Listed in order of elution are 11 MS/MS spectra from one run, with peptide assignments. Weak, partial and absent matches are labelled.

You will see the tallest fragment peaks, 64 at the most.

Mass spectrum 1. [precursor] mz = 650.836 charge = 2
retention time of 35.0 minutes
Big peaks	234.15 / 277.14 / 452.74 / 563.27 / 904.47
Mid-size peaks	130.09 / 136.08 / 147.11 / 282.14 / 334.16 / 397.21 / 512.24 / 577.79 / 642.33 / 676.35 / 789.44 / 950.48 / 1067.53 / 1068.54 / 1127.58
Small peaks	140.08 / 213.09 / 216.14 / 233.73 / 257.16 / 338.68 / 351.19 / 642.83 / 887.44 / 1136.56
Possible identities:
  [+57.0215]-HRPDLIDYSK	likely
  H[+57.0215]RPDLIDYSK	unlikely
Neutral mass: 1299.657 Da
What each peak is under the best match: 130.09 y1-NH3+ | 136.08 imm. Y | 147.11 y1+ | 213.09 int PD | 216.14 y2-H2O+ | 234.15 y2+ | 334.16 b2-NH3+ | 338.68 b5++ | 351.19 b2+ | 397.21 y3+ | 452.74 b7++ | 512.24 y4+ | 563.27 b4+ | 577.79 b9++ | 676.35 b5+ | 789.44 b6+ | 887.44 b7-NH3+ | 904.47 b7+ | 950.48 y8+ | 1067.53 b8+ | 1068.54 b8+ isotope | 1136.56 b9-H2O+

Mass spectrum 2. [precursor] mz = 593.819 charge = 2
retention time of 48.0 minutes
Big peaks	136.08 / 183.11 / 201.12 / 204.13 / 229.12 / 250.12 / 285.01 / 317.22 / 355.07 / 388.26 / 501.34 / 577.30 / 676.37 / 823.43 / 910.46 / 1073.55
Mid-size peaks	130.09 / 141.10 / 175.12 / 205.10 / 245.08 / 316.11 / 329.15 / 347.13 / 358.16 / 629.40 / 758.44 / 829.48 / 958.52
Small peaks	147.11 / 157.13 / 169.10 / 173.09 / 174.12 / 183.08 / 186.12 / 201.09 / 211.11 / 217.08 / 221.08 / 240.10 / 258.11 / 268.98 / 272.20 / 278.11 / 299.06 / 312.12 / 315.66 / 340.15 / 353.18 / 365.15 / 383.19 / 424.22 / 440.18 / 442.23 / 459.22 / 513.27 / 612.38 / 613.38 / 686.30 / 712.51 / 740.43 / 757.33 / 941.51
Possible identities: no reliable match
Neutral mass: 1185.623 Da

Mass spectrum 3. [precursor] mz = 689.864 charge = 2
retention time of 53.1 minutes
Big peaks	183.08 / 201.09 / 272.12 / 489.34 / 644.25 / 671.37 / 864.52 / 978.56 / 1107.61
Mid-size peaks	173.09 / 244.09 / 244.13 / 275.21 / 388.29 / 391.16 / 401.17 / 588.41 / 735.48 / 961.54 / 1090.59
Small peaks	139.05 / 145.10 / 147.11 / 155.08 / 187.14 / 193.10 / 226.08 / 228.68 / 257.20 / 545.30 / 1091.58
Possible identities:
  [+27.9949]-TAAENEFVTLKK	probable
Modifications: formylation on the N-terminus; Cleavages seen: 10 of 11; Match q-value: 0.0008; Neutral mass: 1377.713 Da
What each peak is: 147.11 y1+ | 173.09 a2+ | 183.08 b2-H2O+ | 201.09 b2+ | 226.08 int EN-H2O | 244.09 int EN | 244.13 a3+ | 257.20 y2-H2O+ | 272.12 b3+ | 275.21 y2+ | 388.29 y3+ | 391.16 int NEF | 401.17 b4+ | 489.34 y4+ | 545.30 y9-H2O++ | 588.41 y5+ | 644.25 b6+ | 735.48 y6+ | 864.52 y7+ | 961.54 y8-NH3+ | 978.56 y8+ | 1107.61 y9+

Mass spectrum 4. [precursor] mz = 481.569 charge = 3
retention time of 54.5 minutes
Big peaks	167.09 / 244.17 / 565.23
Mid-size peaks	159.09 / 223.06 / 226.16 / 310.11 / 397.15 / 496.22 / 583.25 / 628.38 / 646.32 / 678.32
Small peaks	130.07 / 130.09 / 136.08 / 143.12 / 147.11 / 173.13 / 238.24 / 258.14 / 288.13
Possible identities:
  [+57.0215]-HDSVSLTWTDPK	possible
  H[+57.0215]DSVSLTWTDPK	unlikely
Neutral mass: 1441.685 Da
What each peak is under the best match: 130.09 y1-NH3+ | 147.11 y1+ | 159.09 imm. W | 167.09 a1+ | 226.16 y2-H2O+ | 244.17 y2+ | 288.13 int TW | 310.11 b2+ | 397.15 b3+ | 496.22 b4+ | 565.23 b5-H2O+ | 583.25 b5+ | 646.32 y5+ | 678.32 b6-H2O+

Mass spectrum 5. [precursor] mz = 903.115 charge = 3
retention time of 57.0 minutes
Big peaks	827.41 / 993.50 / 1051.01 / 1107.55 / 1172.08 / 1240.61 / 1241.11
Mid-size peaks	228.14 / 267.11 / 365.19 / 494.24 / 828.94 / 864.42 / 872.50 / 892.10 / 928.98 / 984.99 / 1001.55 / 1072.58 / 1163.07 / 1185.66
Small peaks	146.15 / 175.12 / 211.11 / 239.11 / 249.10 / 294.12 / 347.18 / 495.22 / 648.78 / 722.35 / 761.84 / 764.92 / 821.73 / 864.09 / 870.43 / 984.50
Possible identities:
  VQHELDEAEERADIAESQVNK[+27.9949]LR	likely
  VQHELDEAEERADIAES[+27.9949]QVNKLR	unlikely
Neutral mass: 2706.323 Da
What each peak is under the best match: 175.12 y1+ | 211.11 b2-NH3+ | 228.14 b2+ | 239.11 int HE-CO | 249.10 int HE-H2O | 267.11 int HE | 347.18 b3-H2O+ | 365.19 b3+ | 494.24 b4+ | 495.22 int HELD | 722.35 b6+ | 761.84 b13++ | 827.41 y21+++ | 828.94 y14++ | 872.50 y7+ | 928.98 y16++ | 984.99 y17-NH3++ | 993.50 y17++ | 1001.55 y8+ | 1051.01 y18++ | 1072.58 y9+ | 1107.55 y19++ | 1163.07 y20-H2O++ | 1172.08 y20++ | 1185.66 y10+ | 1240.61 y21++ | 1241.11 y21++ isotope

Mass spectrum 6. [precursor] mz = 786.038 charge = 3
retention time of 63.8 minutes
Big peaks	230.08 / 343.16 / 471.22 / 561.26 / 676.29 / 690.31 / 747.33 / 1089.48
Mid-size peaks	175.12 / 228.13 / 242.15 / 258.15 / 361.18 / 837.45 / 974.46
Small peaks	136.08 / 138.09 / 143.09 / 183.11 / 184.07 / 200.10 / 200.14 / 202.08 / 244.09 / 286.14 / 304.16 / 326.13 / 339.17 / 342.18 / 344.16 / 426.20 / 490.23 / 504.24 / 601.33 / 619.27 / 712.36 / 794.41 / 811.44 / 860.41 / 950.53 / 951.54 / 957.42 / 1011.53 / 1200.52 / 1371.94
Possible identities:
  NDLQLQVQAEQDNLADAEE[+57.0215]R	possible
  NDLQLQVQAEQDNLADAE[+57.0215]ER	unlikely
Neutral mass: 2355.092 Da
What each peak is under the best match: 175.12 y1+ | 200.10 int QA | 200.14 int QV-CO | 202.08 a2+ | 228.13 int QV | 230.08 b2+ | 242.15 int LQ | 244.09 int QD | 326.13 b3-NH3+ | 343.16 b3+ | 344.16 y2-NH3+ | 361.18 y2+ | 471.22 b4+ | 490.23 y3+ | 561.26 y4+ | 676.29 y5+ | 712.36 b6+ | 747.33 y6+ | 794.41 b7-NH3+ | 811.44 b7+ | 860.41 y7+ | 957.42 y8-NH3+ | 974.46 y8+ | 1089.48 y9+ | 1200.52 y10-NH3+

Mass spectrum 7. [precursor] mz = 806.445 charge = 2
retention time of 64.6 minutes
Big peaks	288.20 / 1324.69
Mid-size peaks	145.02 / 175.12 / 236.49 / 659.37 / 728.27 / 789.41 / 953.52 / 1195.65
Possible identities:
  [+57.0215]-RANLLQAEIEELR	unlikely
  RANLLQAE[+57.0215]IEELR	unlikely
Neutral mass: 1610.875 Da
What each peak is under the best match: 175.12 y1+ | 288.20 y2+ | 659.37 y5+ | 953.52 b8+ | 1195.65 b10+ | 1324.69 b11+

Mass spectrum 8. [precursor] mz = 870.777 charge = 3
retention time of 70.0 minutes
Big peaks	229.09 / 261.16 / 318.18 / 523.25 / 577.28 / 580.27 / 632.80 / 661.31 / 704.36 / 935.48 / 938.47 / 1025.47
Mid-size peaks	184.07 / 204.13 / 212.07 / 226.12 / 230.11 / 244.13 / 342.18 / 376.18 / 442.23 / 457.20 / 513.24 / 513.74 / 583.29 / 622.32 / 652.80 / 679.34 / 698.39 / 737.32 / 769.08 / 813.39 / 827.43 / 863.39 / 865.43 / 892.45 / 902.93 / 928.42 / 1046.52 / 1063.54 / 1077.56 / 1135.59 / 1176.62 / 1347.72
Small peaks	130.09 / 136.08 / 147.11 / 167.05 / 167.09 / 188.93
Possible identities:
  NNIDKLEGDH[+57.0215]QLIQEALVFDNK	likely
  NNIDKLEGD[+57.0215]HQLIQEALVFDNK	unlikely
Neutral mass: 2609.309 Da
What each peak is under the best match: 130.09 y1-NH3+ | 147.11 y1+ | 212.07 b2-NH3+ | 229.09 b2+ | 244.13 y2-NH3+ | 261.16 y2+ | 342.18 b3+ | 376.18 y3+ | 442.23 int IQEA | 457.20 b4+ | 523.25 y4+ | 622.32 y5+ | 652.80 b11-NH3++ | 661.31 b11++ | 698.39 b6+ | 827.43 b7+ | 892.45 y15++ | 902.93 b15++ | 935.48 y8+ | 938.47 b16++ | 1046.52 y9-NH3+ | 1063.54 y9+ | 1077.56 y18++ | 1176.62 y10+

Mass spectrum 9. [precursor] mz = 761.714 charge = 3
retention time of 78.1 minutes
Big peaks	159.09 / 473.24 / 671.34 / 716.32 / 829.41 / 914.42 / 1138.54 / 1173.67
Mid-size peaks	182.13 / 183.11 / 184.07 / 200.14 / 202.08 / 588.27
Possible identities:
  [+57.0215]-SGVTGEQIWLQINEPTPNDK	possible
Neutral mass: 2282.120 Da
What each peak is: 159.09 imm. W | 184.07 b2-H2O+ | 202.08 b2+ | 473.24 y4+ | 588.27 b6+ | 671.34 y6+ | 716.32 b7+ | 829.41 b8+ | 914.42 y8+ | 1138.54 y10-NH3+

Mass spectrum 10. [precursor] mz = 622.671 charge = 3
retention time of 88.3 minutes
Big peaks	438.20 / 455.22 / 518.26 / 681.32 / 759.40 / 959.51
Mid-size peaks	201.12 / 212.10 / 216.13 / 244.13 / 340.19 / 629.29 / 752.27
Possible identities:
  [+57.0215]-VSPNPELLSLLQNAEGK	possible
Neutral mass: 1864.991 Da
What each peak is: 201.12 int LS | 212.10 int PN | 216.13 a2+ | 244.13 b2+ | 340.19 int PEL | 438.20 b4-NH3+ | 455.22 b4+ | 518.26 y5+ | 629.29 y6-NH3+ | 681.32 b6+ | 759.40 y7+ | 959.51 y9+

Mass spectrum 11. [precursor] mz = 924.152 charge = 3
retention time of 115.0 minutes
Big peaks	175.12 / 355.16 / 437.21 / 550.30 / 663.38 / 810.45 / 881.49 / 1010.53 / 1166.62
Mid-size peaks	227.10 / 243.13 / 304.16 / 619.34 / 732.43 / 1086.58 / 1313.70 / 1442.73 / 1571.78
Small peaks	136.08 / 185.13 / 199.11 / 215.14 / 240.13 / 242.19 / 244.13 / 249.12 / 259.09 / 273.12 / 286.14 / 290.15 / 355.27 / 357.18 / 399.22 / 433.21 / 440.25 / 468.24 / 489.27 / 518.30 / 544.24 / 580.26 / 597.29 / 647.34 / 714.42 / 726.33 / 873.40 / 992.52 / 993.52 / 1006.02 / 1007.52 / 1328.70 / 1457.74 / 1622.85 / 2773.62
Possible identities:
  IKIEFTPEQIEEFK[+27.9949]EAFLLFDR	probable
Modifications: formylation on K14; Cleavages seen: 16 of 21; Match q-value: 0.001; Neutral mass: 2769.434 Da
What each peak is: 175.12 y1+ | 199.11 int TP | 215.14 int IE-CO | 227.10 int PE | 242.19 b2+ | 243.13 int IE | 249.12 int FT | 259.09 int EE | 273.12 y2-NH3+ | 286.14 int K[+27.9949]E | 290.15 y2+ | 304.16 int FK[+27.9949] | 355.16 int PEQ | 355.27 b3+ | 357.18 int K[+27.9949]EA | 433.21 int EFK[+27.9949] | 437.21 y3+ | 468.24 int PEQI | 489.27 int LLFD | 518.30 int KIEF | 550.30 y4+ | 597.29 int PEQIE | 663.38 y5+ | 714.42 b6-H2O+ | 726.33 int PEQIEE | 732.43 b6+ | 810.45 y6+ | 881.49 y7+ | 992.52 y8-H2O+ | 1010.53 y8+ | 1086.58 b9+ | 1166.62 y9+ | 1313.70 y10+ | 1328.70 b11+ | 1442.73 y11+ | 1457.74 b12+ | 1571.78 y12+

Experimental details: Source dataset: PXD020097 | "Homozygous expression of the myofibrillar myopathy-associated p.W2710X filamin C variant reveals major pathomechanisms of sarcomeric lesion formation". Species: Mus musculus. The study examines homozygous knock-in mice carrying the myofibrillar myopathy-associated filamin C p.W2711X truncation to uncover mechanisms of sarcomeric lesion formation. Type I and type II fibers were laser-microdissected from soleus muscle of homozygous and wild-type mice and compared by label-free spectral-counting proteomics. Laser microdissection of type I and II soleus fiber sarcoplasm; formic acid lysis, reduction/alkylation, tryptic digestion; ~200 ng peptides on UltiMate 3000 nano LC coupled to Q Exactive, label-free DDA; Mascot search, spectral counting. Conditions of this sample: material: soleus muscle fiber sarcoplasm, laser-microdissected; extract: tryptic digest. enzyme=trypsin. Instrument = Q Exactive.